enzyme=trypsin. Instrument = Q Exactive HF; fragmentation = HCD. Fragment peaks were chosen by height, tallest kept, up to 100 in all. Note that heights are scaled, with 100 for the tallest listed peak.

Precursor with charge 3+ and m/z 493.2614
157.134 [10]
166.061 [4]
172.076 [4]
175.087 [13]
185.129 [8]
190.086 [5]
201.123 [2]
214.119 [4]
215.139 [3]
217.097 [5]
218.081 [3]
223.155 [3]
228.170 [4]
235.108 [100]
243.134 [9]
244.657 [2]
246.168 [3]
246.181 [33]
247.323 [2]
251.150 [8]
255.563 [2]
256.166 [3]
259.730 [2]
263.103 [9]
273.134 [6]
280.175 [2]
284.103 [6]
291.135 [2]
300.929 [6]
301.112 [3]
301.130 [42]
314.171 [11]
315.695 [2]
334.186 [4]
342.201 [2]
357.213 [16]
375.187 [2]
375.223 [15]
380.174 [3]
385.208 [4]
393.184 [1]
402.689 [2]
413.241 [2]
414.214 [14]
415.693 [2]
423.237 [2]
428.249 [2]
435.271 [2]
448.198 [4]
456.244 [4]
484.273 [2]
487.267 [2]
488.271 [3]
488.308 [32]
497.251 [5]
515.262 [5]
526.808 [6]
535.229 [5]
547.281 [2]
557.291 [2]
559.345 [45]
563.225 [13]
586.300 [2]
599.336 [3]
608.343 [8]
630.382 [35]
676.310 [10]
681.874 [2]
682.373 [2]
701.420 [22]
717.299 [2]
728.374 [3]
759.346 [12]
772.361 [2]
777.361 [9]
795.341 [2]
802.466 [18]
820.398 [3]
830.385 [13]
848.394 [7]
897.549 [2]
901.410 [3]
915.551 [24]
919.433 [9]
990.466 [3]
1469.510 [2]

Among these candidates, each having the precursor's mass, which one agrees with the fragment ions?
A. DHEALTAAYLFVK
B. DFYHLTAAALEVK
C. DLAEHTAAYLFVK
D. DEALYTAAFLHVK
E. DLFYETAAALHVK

B fits best. Matched b and y ions per candidate: 2 for A, 21 for B, 2 for C, 2 for D and 2 for E.

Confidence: 99%
Matched peaks: 235.11 a2 | 559.35 y5 | 301.13 internal YH | 630.38 y6 | 246.18 y2 | 488.31 y4 | 915.55 y9 | 701.42 y7 | 802.47 y8 | 357.21 y3-H2O | 375.22 y3 | 414.21 internal YHL | 563.23 b4 | 830.39 b7-H2O | 759.35 b6-H2O | 314.17 internal ALE | 676.31 b5 | 157.13 internal AL-CO | 243.13 internal LE | 919.43 b8 | 777.36 b6 | 263.10 b2 | 185.13 internal AL | 608.34 y11 2+ | 251.15 internal HL | 848.39 b7 | 526.81 y10 2+ | 273.13 internal YH-CO | 515.26 internal YHLT | 535.23 a4 | 448.20 internal FYH | 385.21 internal AALE | 214.12 internal AAA | 228.17 y2-H2O | 990.47 b9 | 215.14 internal LT | 380.17 b6-H2O 2+ | 820.40 a7 | 223.16 internal HL-CO | 599.34 y11-H2O 2+ | 256.17 internal AAL | 423.24 internal HLTA | 413.24 internal ALEV | 342.20 internal LEV | 415.69 b7-H2O 2+ | 682.37 y12 2+ iso1 | 897.55 y9-H2O | 681.87 y12 2+ | 244.66 y4 2+ | 280.18 y5 2+ | 315.70 y6 2+